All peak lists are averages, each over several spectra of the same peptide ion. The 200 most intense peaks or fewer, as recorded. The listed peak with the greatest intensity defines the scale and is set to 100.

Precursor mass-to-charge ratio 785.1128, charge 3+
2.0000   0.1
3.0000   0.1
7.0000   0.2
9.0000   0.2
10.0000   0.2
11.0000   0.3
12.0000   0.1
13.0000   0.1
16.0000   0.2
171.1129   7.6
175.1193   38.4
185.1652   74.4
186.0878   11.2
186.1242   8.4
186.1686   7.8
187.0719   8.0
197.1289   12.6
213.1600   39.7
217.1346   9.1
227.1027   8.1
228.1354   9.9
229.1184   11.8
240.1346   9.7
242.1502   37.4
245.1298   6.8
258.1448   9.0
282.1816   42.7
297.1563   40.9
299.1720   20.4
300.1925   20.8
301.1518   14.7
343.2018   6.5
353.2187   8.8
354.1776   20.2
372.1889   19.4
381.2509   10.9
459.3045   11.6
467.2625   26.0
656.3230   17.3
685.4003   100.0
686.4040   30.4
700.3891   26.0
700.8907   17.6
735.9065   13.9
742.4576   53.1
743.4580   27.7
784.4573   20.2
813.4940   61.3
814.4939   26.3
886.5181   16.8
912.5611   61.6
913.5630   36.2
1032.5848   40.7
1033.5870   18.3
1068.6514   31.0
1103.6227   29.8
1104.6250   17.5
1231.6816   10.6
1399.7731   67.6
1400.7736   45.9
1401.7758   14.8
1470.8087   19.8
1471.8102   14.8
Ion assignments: y1 (175.1193) | y4 (459.3045) | y6 (685.4003) | y6²⁺ (343.2018) | y9 (1032.5848) | y10 (1103.6227) | y11 (1231.6816) | y13 (1399.7731) | y13²⁺ (700.3891) | y14 (1470.8087) | y14²⁺ (735.9065) | b2 (213.1600) | b3 (300.1925) | b3-H2O (282.1816) | b4-H2O (381.2509) | a2 (185.1652) | internal VA (171.1129) | internal NA (186.0878) | internal GK (186.1242) | internal VP (197.1289) | internal PE (227.1027) | internal EV (229.1184) | internal APA (240.1346) | internal SVA (258.1448) | internal PAQ (297.1563) | internal NAL (299.1720) | internal SVN (301.1518) | internal SVNA (372.1889) | a2+i (186.1686) | y6+i (686.4040) | y13²⁺+i (700.8907) | y9+i (1033.5870) | y10+i (1104.6250) | y13+i (1400.7736) | y13+2i (1401.7758) | y14+i (1471.8102)
Best hit: LVSVNALSVAPAQAFTVPEVGKR
Probability correct: 0.90
Theoretical neutral mass: 2352.3165 Da
Bonds covered: 10 of 22
Protein match: HTH-type transcriptional regulator McbR (mcbR, P76114)
Order taken from the database: L1-V2, V4-V9, P11-A12, F15-V17, P18-E19, V20-K22

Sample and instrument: Organism: Escherichia coli. The spectra were recorded with HCD fragmentation.